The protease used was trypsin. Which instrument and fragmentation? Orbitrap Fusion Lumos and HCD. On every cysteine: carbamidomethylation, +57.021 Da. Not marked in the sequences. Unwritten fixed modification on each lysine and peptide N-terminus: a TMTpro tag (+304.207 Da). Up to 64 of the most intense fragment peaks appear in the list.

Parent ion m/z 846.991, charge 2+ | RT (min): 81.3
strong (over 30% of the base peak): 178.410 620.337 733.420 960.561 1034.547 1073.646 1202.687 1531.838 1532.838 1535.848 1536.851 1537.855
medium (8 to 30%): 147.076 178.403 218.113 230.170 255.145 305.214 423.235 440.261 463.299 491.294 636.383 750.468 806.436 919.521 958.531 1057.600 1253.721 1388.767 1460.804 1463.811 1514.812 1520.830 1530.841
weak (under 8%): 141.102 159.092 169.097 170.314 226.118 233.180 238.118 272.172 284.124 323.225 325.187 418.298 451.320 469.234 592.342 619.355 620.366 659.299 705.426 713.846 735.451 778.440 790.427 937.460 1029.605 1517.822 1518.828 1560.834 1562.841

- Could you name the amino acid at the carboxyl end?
  R, arginine.

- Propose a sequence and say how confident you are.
  WELPQVPVPAPR
ID confidence: firm, 99%

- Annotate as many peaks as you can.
  159.092 [imm W] | 255.145 [y2-17] | 272.172 [y2] | 305.214 [intact tag] | 325.187 [int. PQV] | 423.235 [y4-17] | 440.261 [y4] | 463.299 [a1] | 491.294 [b1] | 592.342 [a2] | 619.355 [y6-17] | 620.337 [b2] | 636.383 [y6] | 705.426 [a3] | 733.420 [b3] | 735.451 [y7] | 958.531 [b5] | 960.561 [y9] | 1029.605 [a6] | 1057.600 [b6] | 1073.646 [y10] | 1202.687 [y11] | 1253.721 [b8]

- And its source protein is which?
  Rho GTPase-activating protein 27 (ARHGAP27, Q6ZUM4), residues 439 to 450.

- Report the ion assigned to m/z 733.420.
  m/z 733.420 corresponds to b3, i.e. the first 3 residues (WEL), charge 1+.

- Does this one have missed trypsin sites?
  No missed sites.